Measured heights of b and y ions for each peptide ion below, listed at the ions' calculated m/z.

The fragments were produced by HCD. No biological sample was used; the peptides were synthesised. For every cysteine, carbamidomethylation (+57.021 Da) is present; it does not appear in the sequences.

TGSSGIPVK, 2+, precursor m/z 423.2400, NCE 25
<peaks>
687.404; 100 = y7
343.234; 98 = y3
159.076; 84 = b2
744.425; 58 = y8
600.372; 53 = y6
513.340; 35 = y5
147.113; 22 = y1
246.108; 19 = b3
344.205; 8 = y7 2+
503.246; 6 = b6
456.318; 6 = y4
246.181; 5 = y2
390.162; 4 = b5
333.140; 2 = b4
699.367; 2 = b8
300.689; 1 = y6 2+
372.716; 1 = y8 2+
</peaks>

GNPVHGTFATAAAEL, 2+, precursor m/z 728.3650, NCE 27
<peaks>
562.778; 100 = b12 2+
527.259; 81 = b11 2+
1195.585; 75 = b13
1124.548; 70 = b12
1053.511; 42 = b11
598.296; 41 = b13 2+
261.145; 29 = y2
881.426; 28 = b9
982.474; 25 = b10
491.741; 19 = b10 2+
332.182; 19 = y3
663.321; 18 = b7
505.252; 18 = b5
662.818; 18 = b14 2+
810.389; 15 = b8
1324.628; 13 = b14
132.102; 13 = y1
793.409; 8 = y8
575.304; 7 = y6
172.072; 6 = b2
403.219; 6 = y4
474.256; 5 = y5
562.273; 5 = b6
441.217; 5 = b9 2+
1088.537; 4 = y11
368.193; 3 = b4
642.833; 3 = y13 2+
269.124; 3 = b3
544.772; 2 = y11 2+
</peaks>

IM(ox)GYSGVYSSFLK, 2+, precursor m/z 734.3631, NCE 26
<peaks>
1207.599; 100 = y11
987.515; 53 = y9
261.127; 45 = b2
677.821; 35 = y12 2+
900.483; 25 = y8
744.393; 25 = y6
318.148; 19 = b3
481.212; 12 = b4
581.329; 12 = y5
1150.578; 10 = y10
147.113; 6 = y1
494.297; 6 = y4
260.197; 6 = y2
843.461; 5 = y7
1354.635; 5 = y12
407.265; 4 = y3
724.333; 4 = b7
568.244; 3 = b5
887.397; 2 = b8
625.265; 2 = b6
1321.613; 1 = b12
974.429; 1 = b9
604.303; 1 = y11 2+
575.793; 1 = y10 2+
</peaks>

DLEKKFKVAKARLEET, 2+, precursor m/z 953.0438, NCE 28
<peaks>
893.515; 100 = b15 2+
895.530; 93 = y15 2+
774.467; 89 = y13 2+
917.505; 76 = y8
1291.737; 65 = y11
1016.573; 59 = y9
1144.668; 52 = y10
828.993; 48 = b14 2+
614.351; 45 = b5
761.419; 41 = b6
988.583; 33 = b8
838.988; 30 = y14 2+
710.420; 29 = y12 2+
846.468; 25 = y7
1419.832; 25 = y12
718.373; 23 = y6
889.514; 22 = b7
358.161; 18 = b3
229.118; 17 = b2
647.336; 15 = y5
1059.620; 15 = b9
707.930; 12 = b12 2+
1187.715; 12 = b10
764.472; 11 = b13 2+
1258.752; 5 = b11
486.256; 5 = b4
</peaks>

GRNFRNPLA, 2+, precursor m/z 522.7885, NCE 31
<peaks>
373.196; 100 = b6 2+
831.447; 46 = y7
300.192; 40 = y3
316.175; 38 = b5 2+
478.265; 38 = b8 2+
717.404; 29 = y6
214.130; 20 = b2
</peaks>

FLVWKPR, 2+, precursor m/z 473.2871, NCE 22
<peaks>
685.414; 100 = y5
586.346; 99 = y4
343.211; 92 = y5 2+
261.160; 88 = b2
399.753; 31 = y6 2+
400.267; 28 = y3
360.228; 24 = b3
272.172; 15 = y2
546.307; 6 = b4
293.677; 5 = y4 2+
798.498; 5 = y6
175.119; 1 = y1
674.402; 1 = b5
</peaks>

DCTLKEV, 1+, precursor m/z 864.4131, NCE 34
<peaks>
377.113; 100 = b3
375.224; 63 = y3
276.065; 53 = b2
747.334; 39 = b6
490.197; 12 = b4
488.308; 10 = y4
749.386; 4 = y6
589.356; 4 = y5
618.292; 3 = b5
247.129; 2 = y2
118.086; 1 = y1
</peaks>

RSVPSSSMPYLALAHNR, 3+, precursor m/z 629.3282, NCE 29
<peaks>
832.398; 100 = b8
681.379; 82 = y6
701.358; 58 = b7
1054.579; 57 = y9
527.793; 55 = y9 2+
497.258; 53 = y4
794.463; 43 = y7
610.342; 43 = y5
1092.514; 33 = b10
175.119; 28 = y1
465.229; 27 = b9 2+
957.526; 25 = y8
426.221; 22 = y3
593.313; 16 = y10 2+
397.735; 15 = y7 2+
638.821; 13 = b12 2+
603.303; 13 = b11 2+
614.326; 11 = b6
289.162; 10 = y2
546.761; 10 = b10 2+
341.193; 9 = y6 2+
213.614; 8 = y3 2+
772.388; 7 = y14 2+
1205.598; 7 = b11
305.675; 6 = y5 2+
527.294; 5 = b5
479.267; 5 = y8 2+
</peaks>

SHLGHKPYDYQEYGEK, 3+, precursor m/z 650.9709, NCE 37
<peaks>
225.098; 100 = b2
1291.548; 43 = y10
496.240; 26 = y4
338.182; 25 = b3
916.405; 20 = y7
167.092; 18 = y3 2+
1031.432; 18 = y8
147.113; 17 = y1
1194.495; 17 = y9
333.177; 17 = y3
625.283; 15 = y5
532.263; 10 = b5
753.341; 9 = y6
660.358; 7 = b6
395.204; 7 = b4
646.278; 7 = y10 2+
330.682; 5 = b6 2+
1419.643; 5 = y11
710.325; 4 = y11 2+
518.254; 4 = b9 2+
863.907; 4 = y14 2+
276.155; 2 = y2
1035.501; 2 = b9
728.336; 2 = b12 2+
807.365; 2 = y13 2+
</peaks>

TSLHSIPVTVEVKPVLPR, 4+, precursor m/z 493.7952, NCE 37
<peaks>
581.377; 100 = y5
709.472; 21 = y6
937.583; 18 = y8
526.262; 17 = b5
569.353; 15 = y10 2+
808.540; 15 = y7
639.346; 15 = b6
272.172; 10 = y2
291.192; 9 = y5 2+
439.230; 7 = b4
518.829; 7 = y9 2+
385.256; 7 = y3
484.324; 6 = y4
355.240; 5 = y6 2+
667.414; 5 = y12 2+
320.177; 5 = b6 2+
1137.699; 4 = y10
618.887; 4 = y11 2+
175.119; 4 = y1
469.295; 4 = y8 2+
1036.651; 4 = y9
368.703; 3 = b7 2+
189.087; 2 = b2
404.774; 2 = y7 2+
835.467; 2 = b8
263.635; 1 = b5 2+
736.399; 1 = b7
445.278; 1 = y12 3+
220.119; 1 = b4 2+
767.472; 1 = y14 2+
1236.767; 1 = y11
</peaks>

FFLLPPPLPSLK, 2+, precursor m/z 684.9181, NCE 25
<peaks>
848.524; 100 = y8
408.228; 63 = b3
295.144; 30 = b2
424.766; 20 = y8 2+
521.312; 11 = b4
961.608; 7 = y9
751.471; 6 = y7
1074.692; 4 = y10
444.282; 3 = y4
654.419; 2 = y6
481.308; 2 = y9 2+
376.239; 1 = y7 2+
618.365; 1 = b5
925.555; 1 = b8
147.113; 1 = y1
1221.760; 1 = y11
537.850; 1 = y10 2+
715.418; 1 = b6
1222.723; 1 = b11
327.713; 1 = y6 2+
557.366; 1 = y5
812.471; 1 = b7
260.197; 1 = y2
</peaks>

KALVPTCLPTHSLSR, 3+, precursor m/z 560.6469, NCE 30
<peaks>
634.824; 100 = y11 2+
797.426; 42 = y7
412.292; 20 = b4
684.359; 15 = y12 2+
399.217; 14 = y7 2+
462.267; 8 = y4
586.298; 7 = y10 2+
599.326; 6 = y5
770.423; 6 = b7
776.419; 6 = y14 2+
535.774; 5 = y9 2+
313.223; 5 = b3
1268.642; 5 = y11
200.139; 5 = b2
700.374; 5 = y6
300.167; 5 = y5 2+
740.901; 5 = y13 2+
910.510; 4 = y8
883.507; 4 = b8
1070.541; 4 = y9
175.119; 3 = y1
1171.589; 2 = y10
375.235; 2 = y3
610.392; 2 = b6
455.759; 2 = y8 2+
753.411; 1 = b14 2+
262.151; 1 = y2
653.353; 1 = b12 2+
350.690; 1 = y6 2+
305.700; 1 = b6 2+
385.715; 1 = b7 2+
1081.607; 1 = b10
609.837; 1 = b11 2+
509.345; 1 = b5
442.257; 1 = b8 2+
</peaks>